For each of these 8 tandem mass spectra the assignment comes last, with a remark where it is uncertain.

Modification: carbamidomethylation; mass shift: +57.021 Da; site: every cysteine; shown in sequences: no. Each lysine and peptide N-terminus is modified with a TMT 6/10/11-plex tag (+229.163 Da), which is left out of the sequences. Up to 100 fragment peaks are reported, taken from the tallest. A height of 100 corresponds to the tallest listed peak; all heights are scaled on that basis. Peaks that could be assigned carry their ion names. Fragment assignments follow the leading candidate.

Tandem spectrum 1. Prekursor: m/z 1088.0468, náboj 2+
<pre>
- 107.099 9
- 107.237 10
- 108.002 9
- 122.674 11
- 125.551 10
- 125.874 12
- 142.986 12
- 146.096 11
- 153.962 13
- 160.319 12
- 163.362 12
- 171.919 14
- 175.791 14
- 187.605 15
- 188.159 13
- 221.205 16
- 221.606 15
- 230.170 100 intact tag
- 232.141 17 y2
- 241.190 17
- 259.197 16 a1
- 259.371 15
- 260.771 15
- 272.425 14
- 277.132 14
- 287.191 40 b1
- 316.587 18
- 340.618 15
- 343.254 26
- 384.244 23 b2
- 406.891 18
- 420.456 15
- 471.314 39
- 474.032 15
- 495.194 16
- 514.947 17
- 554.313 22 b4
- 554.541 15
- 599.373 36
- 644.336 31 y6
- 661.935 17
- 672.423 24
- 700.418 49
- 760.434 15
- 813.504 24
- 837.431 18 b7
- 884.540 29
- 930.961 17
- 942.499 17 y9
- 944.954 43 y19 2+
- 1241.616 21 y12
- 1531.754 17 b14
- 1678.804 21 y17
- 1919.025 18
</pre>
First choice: GPP[Oxidation]GP[Oxidation]P[Oxidation]GPP[Oxidation]GEQGLP[Oxidation]GIEGR (tentative, 40%); or something unlisted (tentative, 60%)

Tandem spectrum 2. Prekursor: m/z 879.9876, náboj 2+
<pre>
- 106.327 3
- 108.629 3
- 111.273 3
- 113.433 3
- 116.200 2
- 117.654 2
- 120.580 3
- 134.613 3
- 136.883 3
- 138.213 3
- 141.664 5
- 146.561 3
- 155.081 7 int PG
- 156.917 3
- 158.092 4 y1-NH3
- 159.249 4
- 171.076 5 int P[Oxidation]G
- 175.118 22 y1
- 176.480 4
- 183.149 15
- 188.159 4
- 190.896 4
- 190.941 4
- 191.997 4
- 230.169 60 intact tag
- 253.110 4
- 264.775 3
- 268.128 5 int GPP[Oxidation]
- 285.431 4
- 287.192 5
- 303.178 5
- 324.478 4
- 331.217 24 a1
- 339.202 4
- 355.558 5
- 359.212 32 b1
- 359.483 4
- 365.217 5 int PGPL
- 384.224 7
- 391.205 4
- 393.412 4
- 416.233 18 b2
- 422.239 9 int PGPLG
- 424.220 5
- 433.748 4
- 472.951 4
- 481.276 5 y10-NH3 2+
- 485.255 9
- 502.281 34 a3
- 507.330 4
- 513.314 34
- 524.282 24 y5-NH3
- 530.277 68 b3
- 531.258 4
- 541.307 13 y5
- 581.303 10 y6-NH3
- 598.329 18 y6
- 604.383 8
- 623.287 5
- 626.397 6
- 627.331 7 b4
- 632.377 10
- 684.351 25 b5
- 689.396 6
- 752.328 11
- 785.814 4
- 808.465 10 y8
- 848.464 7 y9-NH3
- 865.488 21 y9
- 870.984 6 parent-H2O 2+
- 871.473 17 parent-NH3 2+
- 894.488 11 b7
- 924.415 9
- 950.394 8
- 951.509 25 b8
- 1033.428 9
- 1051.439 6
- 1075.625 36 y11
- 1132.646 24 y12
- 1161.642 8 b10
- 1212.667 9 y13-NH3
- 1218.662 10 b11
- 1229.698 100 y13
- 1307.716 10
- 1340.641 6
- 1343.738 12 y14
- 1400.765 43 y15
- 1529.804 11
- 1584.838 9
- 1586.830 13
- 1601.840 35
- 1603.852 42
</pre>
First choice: EGNPGPLGPIGPP[Oxidation]GVR (fair, 70%); or something unlisted (speculative, 30%)

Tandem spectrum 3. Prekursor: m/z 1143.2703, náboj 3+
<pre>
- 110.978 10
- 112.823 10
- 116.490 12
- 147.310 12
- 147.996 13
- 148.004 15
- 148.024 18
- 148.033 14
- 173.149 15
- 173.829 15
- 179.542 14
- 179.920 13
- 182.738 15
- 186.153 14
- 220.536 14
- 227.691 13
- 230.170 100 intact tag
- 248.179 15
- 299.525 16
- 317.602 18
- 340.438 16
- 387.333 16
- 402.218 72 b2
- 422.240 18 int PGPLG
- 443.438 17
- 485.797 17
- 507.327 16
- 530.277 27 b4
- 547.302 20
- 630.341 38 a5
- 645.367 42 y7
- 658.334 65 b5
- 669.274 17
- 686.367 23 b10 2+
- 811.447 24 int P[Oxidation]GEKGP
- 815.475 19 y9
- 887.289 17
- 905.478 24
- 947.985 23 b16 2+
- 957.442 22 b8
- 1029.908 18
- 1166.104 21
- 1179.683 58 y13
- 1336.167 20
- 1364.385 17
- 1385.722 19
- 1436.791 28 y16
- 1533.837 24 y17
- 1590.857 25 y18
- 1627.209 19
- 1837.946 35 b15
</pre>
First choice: GDAGQP[Oxidation]GEKGPP[Oxidation]GAQGPP[Oxidation]GSPGPLGIAGLTGAR (speculative, 35%); or something unlisted (fair, 65%)

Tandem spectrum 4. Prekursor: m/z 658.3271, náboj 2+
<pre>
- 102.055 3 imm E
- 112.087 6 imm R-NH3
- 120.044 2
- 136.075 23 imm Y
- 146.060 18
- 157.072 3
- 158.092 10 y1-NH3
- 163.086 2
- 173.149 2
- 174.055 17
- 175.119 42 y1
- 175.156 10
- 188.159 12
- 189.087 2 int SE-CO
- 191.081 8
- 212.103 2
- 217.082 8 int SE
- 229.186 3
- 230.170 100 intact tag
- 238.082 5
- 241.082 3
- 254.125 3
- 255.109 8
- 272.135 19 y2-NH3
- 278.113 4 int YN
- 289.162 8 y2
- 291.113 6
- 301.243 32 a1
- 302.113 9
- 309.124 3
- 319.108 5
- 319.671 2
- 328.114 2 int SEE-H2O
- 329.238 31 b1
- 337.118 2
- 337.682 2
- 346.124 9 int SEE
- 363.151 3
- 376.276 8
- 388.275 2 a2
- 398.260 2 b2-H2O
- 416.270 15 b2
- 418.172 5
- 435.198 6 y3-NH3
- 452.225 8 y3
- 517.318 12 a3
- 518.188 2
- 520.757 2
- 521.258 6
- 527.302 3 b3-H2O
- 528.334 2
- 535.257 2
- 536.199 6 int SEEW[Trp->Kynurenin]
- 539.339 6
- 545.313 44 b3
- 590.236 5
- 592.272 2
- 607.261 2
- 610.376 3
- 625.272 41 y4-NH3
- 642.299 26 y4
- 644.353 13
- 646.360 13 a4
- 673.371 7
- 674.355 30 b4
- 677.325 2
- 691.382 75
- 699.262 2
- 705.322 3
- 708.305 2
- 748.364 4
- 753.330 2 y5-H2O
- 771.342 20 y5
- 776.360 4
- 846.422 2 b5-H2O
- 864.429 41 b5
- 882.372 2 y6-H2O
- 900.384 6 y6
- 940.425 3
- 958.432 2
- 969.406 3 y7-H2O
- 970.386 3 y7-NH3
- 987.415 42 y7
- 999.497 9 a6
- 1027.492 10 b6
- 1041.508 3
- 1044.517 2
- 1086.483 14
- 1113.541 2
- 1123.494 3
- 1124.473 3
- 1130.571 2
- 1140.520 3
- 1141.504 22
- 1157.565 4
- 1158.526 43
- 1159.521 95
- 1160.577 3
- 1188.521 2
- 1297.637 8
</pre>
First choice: VSEEW[Trp->Kynurenin]YNR (good, 90%)
Modified residues: oxidation to kynurenine on W5
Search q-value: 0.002

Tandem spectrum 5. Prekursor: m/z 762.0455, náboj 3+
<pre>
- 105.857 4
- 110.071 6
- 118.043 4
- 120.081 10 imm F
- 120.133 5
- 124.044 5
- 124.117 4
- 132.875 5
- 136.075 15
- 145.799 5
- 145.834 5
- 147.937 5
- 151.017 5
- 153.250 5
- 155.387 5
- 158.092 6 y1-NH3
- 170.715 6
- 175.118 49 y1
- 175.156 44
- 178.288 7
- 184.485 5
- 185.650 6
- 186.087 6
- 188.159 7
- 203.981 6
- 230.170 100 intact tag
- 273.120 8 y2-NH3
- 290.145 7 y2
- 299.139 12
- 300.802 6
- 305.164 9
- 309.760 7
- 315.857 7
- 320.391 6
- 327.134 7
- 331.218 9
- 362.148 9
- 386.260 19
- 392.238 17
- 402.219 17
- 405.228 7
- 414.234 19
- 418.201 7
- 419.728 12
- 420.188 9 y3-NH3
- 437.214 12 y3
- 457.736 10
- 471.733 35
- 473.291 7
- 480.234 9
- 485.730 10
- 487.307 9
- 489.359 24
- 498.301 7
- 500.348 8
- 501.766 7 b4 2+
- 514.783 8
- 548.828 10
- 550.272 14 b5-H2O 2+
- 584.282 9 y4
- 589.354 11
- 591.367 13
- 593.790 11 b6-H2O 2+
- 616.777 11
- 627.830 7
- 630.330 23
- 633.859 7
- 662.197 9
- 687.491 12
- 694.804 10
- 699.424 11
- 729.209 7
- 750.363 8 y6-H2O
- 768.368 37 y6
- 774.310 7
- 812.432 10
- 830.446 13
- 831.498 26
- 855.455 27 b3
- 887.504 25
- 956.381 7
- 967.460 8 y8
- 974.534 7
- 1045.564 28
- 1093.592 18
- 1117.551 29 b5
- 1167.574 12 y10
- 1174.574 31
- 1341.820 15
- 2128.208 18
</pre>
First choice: EKDFDSLAQPSFFDR + an aluminium ion in place of three protons (+23.958 Da) (site open) (good, 90%)

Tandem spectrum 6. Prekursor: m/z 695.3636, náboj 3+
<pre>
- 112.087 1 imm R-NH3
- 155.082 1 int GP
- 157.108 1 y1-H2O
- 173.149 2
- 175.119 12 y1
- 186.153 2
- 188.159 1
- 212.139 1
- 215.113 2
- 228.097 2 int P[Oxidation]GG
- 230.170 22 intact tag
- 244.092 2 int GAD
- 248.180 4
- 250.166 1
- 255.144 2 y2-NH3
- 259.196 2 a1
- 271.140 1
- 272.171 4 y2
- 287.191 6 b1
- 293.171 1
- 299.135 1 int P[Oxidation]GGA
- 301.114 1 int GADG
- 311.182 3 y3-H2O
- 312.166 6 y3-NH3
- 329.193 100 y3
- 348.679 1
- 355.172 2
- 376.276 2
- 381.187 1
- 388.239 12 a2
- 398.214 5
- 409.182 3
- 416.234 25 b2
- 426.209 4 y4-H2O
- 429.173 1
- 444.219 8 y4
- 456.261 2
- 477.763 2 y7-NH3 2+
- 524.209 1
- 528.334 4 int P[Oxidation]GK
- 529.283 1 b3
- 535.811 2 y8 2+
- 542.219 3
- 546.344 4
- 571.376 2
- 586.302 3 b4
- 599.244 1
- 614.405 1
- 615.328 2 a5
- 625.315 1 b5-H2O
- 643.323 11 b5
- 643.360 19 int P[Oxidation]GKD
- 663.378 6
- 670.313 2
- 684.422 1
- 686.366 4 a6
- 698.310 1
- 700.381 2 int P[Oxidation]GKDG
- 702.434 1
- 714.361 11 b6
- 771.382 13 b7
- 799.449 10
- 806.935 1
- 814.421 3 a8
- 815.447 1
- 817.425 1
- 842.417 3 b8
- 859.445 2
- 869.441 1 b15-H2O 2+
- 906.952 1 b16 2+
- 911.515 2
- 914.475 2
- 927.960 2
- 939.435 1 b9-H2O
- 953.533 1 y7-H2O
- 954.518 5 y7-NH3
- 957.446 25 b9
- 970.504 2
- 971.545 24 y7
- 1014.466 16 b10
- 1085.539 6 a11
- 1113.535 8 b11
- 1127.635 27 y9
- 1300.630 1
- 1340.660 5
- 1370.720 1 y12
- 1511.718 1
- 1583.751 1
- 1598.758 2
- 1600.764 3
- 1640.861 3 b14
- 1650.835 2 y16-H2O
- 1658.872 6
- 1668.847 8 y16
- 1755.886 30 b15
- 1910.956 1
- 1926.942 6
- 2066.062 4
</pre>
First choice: GEP[Oxidation]GGAGADGVP[Oxidation]GKDGPR (fair, 75%); or something unlisted (speculative, 25%)

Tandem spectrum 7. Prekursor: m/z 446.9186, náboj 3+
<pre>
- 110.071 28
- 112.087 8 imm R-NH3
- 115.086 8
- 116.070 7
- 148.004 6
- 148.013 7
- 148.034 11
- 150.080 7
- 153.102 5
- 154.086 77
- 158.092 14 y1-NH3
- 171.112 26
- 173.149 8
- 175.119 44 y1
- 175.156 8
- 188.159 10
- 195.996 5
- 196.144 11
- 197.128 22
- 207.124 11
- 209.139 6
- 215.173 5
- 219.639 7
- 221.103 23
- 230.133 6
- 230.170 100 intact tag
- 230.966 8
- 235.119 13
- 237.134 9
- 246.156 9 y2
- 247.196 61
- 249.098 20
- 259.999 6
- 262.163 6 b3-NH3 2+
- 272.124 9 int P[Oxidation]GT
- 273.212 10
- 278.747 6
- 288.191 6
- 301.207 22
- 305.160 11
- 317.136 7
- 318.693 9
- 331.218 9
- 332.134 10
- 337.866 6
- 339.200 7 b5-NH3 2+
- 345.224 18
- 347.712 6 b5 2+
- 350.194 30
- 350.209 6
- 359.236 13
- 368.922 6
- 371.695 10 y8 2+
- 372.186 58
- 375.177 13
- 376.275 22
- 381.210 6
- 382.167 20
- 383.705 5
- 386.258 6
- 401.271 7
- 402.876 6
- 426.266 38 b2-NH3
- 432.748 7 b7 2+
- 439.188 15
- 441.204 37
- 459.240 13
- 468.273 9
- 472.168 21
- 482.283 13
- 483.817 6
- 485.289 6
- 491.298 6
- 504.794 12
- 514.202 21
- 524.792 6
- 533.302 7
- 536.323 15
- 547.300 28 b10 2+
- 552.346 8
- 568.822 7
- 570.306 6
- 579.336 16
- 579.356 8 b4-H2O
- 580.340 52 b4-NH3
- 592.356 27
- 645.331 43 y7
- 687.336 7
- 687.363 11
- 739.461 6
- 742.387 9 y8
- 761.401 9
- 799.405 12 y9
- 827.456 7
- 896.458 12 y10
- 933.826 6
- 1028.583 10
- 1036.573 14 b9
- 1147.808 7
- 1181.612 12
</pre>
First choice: GRPGPP[Oxidation]GTAGAR (fair, 70%); or something unlisted (speculative, 30%)

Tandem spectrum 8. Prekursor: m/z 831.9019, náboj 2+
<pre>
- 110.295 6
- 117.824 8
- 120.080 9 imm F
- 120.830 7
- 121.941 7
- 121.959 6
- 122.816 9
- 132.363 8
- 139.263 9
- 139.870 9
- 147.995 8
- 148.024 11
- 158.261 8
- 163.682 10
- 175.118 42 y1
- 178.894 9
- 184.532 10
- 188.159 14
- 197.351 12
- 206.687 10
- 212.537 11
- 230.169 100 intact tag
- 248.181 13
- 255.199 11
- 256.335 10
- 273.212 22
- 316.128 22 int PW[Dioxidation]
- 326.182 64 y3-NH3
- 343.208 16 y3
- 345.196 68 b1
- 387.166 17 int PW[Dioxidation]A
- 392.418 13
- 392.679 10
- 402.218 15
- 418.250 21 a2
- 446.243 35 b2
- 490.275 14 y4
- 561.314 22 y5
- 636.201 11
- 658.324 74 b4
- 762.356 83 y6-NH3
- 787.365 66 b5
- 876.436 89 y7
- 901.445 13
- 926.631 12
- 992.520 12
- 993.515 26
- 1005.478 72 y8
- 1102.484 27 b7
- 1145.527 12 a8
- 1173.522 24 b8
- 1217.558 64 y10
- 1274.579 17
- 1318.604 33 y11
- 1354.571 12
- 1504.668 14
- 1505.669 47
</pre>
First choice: DTPDEPW[Dioxidation]AFPAR (good, 90%)
Modified residues: dioxidation on W7
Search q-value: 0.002

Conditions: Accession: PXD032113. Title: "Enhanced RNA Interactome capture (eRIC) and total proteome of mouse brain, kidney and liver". Sample origin: Mus musculus. Ex vivo enhanced RNA interactome capture (eRIC) was used to define the RNA-bound proteomes of mouse brain, kidney and liver, comparing UV-crosslinked organ cryosections with non-crosslinked controls and with the total proteome input. Enzymatic digestion was performed using trypsin. For these measurements the instrument was Orbitrap Fusion Lumos.